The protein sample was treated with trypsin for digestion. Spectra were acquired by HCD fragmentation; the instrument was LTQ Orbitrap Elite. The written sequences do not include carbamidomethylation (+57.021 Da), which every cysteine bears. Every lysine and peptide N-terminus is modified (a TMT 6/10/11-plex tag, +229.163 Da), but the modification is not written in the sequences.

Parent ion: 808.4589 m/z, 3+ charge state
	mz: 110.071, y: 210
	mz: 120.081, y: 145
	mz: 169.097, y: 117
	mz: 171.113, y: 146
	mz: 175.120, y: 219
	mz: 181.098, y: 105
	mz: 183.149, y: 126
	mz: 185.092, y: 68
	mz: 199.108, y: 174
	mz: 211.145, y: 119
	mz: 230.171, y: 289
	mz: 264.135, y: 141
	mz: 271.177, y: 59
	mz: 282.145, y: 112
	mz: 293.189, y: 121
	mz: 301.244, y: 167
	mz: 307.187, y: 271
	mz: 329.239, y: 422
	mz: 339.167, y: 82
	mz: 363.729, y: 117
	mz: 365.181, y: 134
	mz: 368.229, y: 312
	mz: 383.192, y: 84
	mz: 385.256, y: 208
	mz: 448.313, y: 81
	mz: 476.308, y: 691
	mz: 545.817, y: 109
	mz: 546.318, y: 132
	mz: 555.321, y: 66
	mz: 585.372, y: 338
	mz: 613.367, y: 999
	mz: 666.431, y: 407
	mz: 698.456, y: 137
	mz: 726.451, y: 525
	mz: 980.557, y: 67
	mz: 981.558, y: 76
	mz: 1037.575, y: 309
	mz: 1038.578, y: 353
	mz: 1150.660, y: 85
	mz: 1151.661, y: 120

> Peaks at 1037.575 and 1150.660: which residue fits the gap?
Spacing 113.085 -> leucine or isoleucine (L/I), residue mass 113.084.

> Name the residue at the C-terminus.
R, that is, arginine.

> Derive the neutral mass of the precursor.
Multiplying (m/z − 1.00728) by 3 gives a neutral mass of 2422.355 Da.

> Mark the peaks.
175.120 [y1 +R]; 385.256 [y3 +PL]; 666.431 [y6 +PAL]; 980.557 [y9 +GQE]; 1037.575 [y10 +G]; 1150.660 [y11 +I]; 329.239 [b1 +V]; 476.308 [b2 +F]; 613.367 [b3 +H]; 307.187 [b3 2+]; 726.451 [b4 +L]; 363.729 [b4 2+]; 271.177 [y2-NH3]; 368.229 [y3-NH3]; 301.244 [a1]; 448.313 [a2]; 585.372 [a3]; 698.456 [a4]; 169.097 [int. PA]; 171.113 [int. IG]; 181.098 [int. PT-H2O]; 183.149 [int. LP-CO]; 199.108 [int. PT]; 211.145 [int. LP]; 110.071 [immonium H]; 120.081 [immonium F]; 230.171 [intact tag]; 981.558 [y9 iso1]; 1038.578 [y10 iso1]; 1151.661 [y11 iso1]

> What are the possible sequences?
VFHLPTTTFIGGQEPALPLR (secure)

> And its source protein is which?
2-oxoglutarate dehydrogenase complex component E1 (Ogdh, Q60597), residues 185 to 204.

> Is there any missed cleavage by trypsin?
No, none.